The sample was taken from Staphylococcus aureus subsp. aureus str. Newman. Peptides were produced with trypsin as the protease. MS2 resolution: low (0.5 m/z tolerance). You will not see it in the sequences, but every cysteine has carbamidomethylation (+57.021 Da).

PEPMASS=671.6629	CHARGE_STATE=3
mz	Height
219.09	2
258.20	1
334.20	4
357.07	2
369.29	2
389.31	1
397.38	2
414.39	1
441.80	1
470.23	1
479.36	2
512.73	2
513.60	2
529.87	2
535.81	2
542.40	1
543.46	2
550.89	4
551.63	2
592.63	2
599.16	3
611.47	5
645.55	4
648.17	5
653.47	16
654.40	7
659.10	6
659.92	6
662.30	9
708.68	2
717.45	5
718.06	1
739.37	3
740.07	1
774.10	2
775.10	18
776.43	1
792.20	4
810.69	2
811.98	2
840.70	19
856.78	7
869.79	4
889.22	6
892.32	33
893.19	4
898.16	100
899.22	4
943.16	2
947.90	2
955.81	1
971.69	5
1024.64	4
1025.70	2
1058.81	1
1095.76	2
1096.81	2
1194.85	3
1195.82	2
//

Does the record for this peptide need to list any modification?
Negative.

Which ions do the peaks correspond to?
y(10)++	611.47
y(12)++	717.45
y(13)++	775.10
y(14)++	840.70
y(15)++	898.16
y(15)+++	599.16
y(16)++	971.69
y(16)+++	648.17
b(2)+	219.09
b(3)+	334.20
b(7)+	792.20
b(6)-NH3+ or b(12)++	662.30

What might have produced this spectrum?
AFDMDVLYTGPNRKEEK [very strong]

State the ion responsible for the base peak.
m/z 898.16 is labelled y(15)++, which refers to the last 15 residues (DMDVLYTGPNRKEEK), charge 2+.